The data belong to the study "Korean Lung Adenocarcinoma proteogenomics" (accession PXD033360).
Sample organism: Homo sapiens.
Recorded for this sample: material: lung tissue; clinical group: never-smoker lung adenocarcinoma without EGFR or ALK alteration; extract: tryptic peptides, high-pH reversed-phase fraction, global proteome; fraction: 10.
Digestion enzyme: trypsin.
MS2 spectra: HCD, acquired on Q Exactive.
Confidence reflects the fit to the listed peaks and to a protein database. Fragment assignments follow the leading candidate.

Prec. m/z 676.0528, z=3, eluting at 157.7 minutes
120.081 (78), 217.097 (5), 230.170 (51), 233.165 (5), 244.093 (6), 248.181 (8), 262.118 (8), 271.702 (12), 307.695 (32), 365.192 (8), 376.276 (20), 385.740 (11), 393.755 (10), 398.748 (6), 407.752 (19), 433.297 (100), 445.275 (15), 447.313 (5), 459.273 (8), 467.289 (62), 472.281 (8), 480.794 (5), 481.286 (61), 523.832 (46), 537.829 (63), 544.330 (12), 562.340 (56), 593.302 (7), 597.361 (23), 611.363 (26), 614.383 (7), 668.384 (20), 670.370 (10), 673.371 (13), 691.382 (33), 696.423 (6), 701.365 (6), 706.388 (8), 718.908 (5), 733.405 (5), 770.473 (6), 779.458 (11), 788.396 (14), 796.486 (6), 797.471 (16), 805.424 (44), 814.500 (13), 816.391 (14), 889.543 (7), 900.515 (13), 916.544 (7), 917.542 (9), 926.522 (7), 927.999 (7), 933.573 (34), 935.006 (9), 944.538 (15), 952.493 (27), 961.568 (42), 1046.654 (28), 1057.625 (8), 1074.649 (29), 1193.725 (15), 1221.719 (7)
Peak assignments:
376.276	y1
433.297	y2
562.340	y3
691.382	y4
805.424	y5
952.493	y6
614.383	b3
307.695	b3^2
814.500	b5
407.752	b5^2
961.568	b6
481.286	b6^2
1074.649	b7
537.829	b7^2
1221.719	b8
611.363	b8^2
668.384	b9^2
544.330	y3-H2O
673.371	y4-H2O
788.396	y5-NH3
597.361	b3-NH3
696.423	b4-NH3
796.486	b5-H2O
797.471	b5-NH3
398.748	b5-H2O^2
944.538	b6-NH3
472.281	b6-H2O^2
1057.625	b7-NH3
933.573	a6
1046.654	a7
1193.725	a8
670.370	parent-NH3^3
244.093	int NE
262.118	int FN
120.081	Imm-F
230.170	cleaved tag
Interpretation: (+229.16)-IRDVTFLFNEEGK(+229.16)
Confidence in the match: almost certain
PTMs: a TMT 6/10/11-plex tag on the N-terminus and a TMT 6/10/11-plex tag on K13
Chemical formula: C87[13C]8H150N20[15N]2O26
Calculated mass: 2025.1301 Da
Precursor error: +3.2 ppm
Protein: E3 ubiquitin-protein ligase UBR4 (UBR4, Q5T4S7)
Protein positions: 2046-2058
Neutral mass: 2025.137 Da
Residues the ladder does not order: I1-D3, V4-T5